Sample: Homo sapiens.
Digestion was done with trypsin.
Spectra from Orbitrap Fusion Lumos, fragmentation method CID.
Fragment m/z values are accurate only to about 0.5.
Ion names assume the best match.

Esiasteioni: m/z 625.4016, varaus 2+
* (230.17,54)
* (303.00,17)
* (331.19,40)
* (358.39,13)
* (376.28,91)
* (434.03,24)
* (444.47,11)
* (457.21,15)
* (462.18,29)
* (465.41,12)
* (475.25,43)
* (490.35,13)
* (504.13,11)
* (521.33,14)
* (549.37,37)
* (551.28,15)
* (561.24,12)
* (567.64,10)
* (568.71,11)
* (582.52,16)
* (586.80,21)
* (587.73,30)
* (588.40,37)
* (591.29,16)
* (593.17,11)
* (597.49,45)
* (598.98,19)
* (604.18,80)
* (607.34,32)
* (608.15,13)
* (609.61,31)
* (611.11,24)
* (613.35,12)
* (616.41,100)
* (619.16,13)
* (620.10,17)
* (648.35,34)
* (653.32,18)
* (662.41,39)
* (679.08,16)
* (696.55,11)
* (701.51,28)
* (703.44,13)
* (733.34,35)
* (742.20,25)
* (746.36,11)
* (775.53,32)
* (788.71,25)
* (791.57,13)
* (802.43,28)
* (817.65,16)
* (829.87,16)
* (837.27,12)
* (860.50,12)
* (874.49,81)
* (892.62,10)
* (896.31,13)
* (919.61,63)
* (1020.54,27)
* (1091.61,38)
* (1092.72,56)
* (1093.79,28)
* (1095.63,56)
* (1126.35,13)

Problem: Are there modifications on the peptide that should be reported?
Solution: Yes. Present: a TMT 6/10/11-plex tag on the N-terminus and a TMT 6/10/11-plex tag on K7.

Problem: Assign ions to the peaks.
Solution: 376.28 y1 +K[TMT6plex]; 475.25 y2 +V; 588.40 y3 +L; 701.51 y4 +L; 919.61 y6 +MS; 331.19 b1 +[TMT6plex]-T; 462.18 b2 +M; 549.37 b3 +S; 662.41 b4 +L; 775.53 b5 +L; 874.49 b6 +V; 521.33 a3; 616.41 parent-18(2+)

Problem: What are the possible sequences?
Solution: [TMT6plex]-TMSLLVK[TMT6plex]
Reliability: near certain, 99%

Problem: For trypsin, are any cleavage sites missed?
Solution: No missed sites.

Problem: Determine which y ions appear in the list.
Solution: y1, y2, y3, y4 and y6.